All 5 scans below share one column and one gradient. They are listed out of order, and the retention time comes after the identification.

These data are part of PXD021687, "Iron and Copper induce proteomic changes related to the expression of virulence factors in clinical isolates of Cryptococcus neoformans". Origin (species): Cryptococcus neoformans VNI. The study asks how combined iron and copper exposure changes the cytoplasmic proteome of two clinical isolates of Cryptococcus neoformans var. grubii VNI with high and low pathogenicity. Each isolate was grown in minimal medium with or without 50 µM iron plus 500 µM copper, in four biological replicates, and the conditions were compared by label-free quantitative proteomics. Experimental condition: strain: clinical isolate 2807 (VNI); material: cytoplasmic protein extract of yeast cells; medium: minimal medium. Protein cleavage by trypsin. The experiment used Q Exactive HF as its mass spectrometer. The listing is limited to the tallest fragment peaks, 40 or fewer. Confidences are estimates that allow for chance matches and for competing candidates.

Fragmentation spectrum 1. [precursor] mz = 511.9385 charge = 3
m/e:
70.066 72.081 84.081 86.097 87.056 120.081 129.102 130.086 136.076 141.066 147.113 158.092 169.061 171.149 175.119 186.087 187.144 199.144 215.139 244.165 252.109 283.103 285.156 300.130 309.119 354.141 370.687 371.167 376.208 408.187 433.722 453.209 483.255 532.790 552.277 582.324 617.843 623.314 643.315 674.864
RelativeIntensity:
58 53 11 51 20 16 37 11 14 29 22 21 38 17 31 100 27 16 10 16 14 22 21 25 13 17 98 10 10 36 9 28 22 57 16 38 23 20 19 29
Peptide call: ANNAVVVDKAVYDR
How sure: confident
Lower-ranked matches: none
Peaks accounted for:
b2 186.087
y9++ 532.790
imm(V) 72.081
y10++ 582.324
b2-NH3 169.061
y1 175.119
y12++ 674.864
y3 453.209
b3 300.130
y11++ 617.843
b3-NH3 283.103
y8++ 483.255
int. NAV 285.156
a2 158.092
imm(N) 87.056
y5 623.314
int. VV-CO 171.149
b4-NH3 354.141
y4 552.277
int. VV 199.144
imm(Y) 136.076
imm(K-NH3) 84.081
b4 371.167
y6++ 376.208
y7++ 433.722
Elution time: 43.3 minutes

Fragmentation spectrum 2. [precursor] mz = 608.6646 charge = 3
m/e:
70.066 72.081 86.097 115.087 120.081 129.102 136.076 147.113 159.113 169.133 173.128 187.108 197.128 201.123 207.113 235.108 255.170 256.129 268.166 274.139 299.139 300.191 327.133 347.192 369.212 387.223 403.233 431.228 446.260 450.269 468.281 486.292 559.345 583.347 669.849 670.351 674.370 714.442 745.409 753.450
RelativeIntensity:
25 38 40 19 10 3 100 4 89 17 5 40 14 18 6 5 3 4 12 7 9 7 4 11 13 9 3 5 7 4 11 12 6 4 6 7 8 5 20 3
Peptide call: SVSLVPVAYYADIVAEK
How sure: confident
Lower-ranked matches: none
Peaks accounted for:
imm(Y) 136.076
a2 159.113
imm(L/I) 86.097
b2 187.108
imm(V) 72.081
imm(P) 70.066
y7 745.409
int. SL 201.123
int. VP-CO 169.133
int. VP 197.128
b4-H2O 369.212
b5 486.292
int. PVA 268.166
y3 347.192
b5-H2O 468.281
b4 387.223
int. YY-CO 299.139
y6 674.370
int. VSL 300.191
y12++ iso1 670.351
b3 274.139
y4 446.260
y5 559.345
y12++ 669.849
int. AY-CO 207.113
int. SL-CO 173.128
int. PVAY 431.228
int. AY 235.108
b6 583.347
y1 147.113
b3-H2O 256.129
int. YY 327.133
y1-H2O 129.102
b8 753.450
Elution time: 122.8 minutes

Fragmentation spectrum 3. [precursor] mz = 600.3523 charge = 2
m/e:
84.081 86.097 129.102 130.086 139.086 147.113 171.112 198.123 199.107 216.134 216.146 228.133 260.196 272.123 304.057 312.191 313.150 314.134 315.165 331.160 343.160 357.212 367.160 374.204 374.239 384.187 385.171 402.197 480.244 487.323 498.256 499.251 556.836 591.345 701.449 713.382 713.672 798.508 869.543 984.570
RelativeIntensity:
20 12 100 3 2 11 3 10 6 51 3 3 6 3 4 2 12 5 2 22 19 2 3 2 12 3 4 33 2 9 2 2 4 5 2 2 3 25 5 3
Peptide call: SKDAPTIINLK
How sure: confident
Lower-ranked matches: none
Peaks accounted for:
y1-H2O 129.102
b2 216.134
b4 402.197
y7 798.508
b3 331.160
imm(K-NH3) 84.081
y3 374.239
b3-H2O 313.150
imm(L/I) 86.097
y1 147.113
b2-H2O 198.123
y4 487.323
b2-NH3 199.107
y2 260.196
y8 869.543
p-H2O++ 591.345
b3-NH3 314.134
y10++ 556.836
b4-NH3 385.171
y9 984.570
b4-H2O 384.187
y1-NH3 130.086
int. IN 228.133
int. KDA 315.165
a4 374.204
int. PTI 312.191
y6 701.449
b7 713.382
b5 499.251
y3-NH3 357.212
Elution time: 48.5 minutes

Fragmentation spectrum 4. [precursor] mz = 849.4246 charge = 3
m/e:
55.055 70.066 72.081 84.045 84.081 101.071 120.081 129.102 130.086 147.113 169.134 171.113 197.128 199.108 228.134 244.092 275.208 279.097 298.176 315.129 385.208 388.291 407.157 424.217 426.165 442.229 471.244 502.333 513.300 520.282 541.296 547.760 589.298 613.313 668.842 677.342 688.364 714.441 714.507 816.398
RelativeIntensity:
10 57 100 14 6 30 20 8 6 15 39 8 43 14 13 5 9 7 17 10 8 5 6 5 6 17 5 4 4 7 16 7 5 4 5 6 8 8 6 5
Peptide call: VPTSGVFYDQVQADFGGFENLKK
How sure: confident
Lower-ranked matches: none
Peaks accounted for:
imm(V) 72.081
imm(P) 70.066
b2 197.128
a2 169.134
imm(Q) 101.071
imm(F) 120.081
b5 442.229
b3 298.176
b6 541.296
y1 147.113
imm(E-H2O) 84.045
int. PT 199.108
int. QV 228.134
int. QAD 315.129
y2 275.208
b4 385.208
b7 688.364
int. PT-CO 171.113
y1-H2O 129.102
int. YD 279.097
y9++ 520.282
y12++ 677.342
int. YDQ 407.157
y1-NH3 130.086
int. FYD 426.165
imm(K-NH3) 84.081
int. DQ 244.092
b5-H2O 424.217
y3 388.291
y22+++ 816.398
int. PTSGVF 589.298
y11++ 613.313
a6 513.300
y4 502.333
Elution time: 110.0 minutes

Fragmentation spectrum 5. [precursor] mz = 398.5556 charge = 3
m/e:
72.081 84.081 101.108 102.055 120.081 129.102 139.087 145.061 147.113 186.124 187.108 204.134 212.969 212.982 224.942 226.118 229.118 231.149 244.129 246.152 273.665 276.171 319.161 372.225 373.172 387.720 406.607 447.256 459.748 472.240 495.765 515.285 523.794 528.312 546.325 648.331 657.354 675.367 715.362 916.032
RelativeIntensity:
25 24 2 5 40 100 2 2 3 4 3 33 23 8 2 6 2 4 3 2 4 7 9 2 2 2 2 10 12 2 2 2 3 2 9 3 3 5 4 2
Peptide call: FKGSVEVKDGK
How sure: confident
Lower-ranked matches: none
Peaks accounted for:
y1-H2O 129.102
imm(F) 120.081
y2 204.134
imm(V) 72.081
imm(K-NH3) 84.081
y9++ 459.748
y4 447.256
y5 546.325
y3 319.161
b2 276.171
imm(E) 102.055
y6 675.367
y5++ 273.665
y2-H2O 186.124
y10++ 523.794
int. KD 244.129
y1 147.113
y2-NH3 187.108
b6 648.331
y6-H2O 657.354
int. EVKD 472.240
y5-H2O 528.312
int. VE 229.118
int. GSVE 373.172
int. GS 145.061
b9++ 495.765
int. KGSV 372.225
imm(K) 101.108
y7++ 387.720
y10-NH3++ 515.285
Elution time: 19.0 minutes